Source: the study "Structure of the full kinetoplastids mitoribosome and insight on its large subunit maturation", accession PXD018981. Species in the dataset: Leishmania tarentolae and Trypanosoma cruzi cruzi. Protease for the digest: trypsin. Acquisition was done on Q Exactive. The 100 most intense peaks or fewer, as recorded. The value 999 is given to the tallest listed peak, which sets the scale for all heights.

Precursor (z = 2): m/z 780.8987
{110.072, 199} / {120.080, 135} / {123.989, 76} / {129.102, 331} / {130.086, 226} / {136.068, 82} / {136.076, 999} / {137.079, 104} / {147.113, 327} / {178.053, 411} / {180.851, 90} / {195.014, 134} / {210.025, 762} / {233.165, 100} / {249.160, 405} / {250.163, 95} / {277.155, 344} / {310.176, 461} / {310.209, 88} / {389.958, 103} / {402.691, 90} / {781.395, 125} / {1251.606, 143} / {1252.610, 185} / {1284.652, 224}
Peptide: YLMINRFPSEYK
Posterior probability: 0.90
Modifications: none
Monoisotopic mass: 1559.7806 Da
Precursor error: +1.4 ppm
Matched intensity: 59%
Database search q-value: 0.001
Observed mass: 1559.783 Da
Assignments: 120.080 is imm. F; 129.102 is y1-18; 130.086 is y1-17; 136.076 is imm. Y; 137.079 is imm. Y isotope; 147.113 is y1; 249.160 is a2; 250.163 is a2 isotope; 277.155 is b2; 310.176 is y2; 1284.652 is y10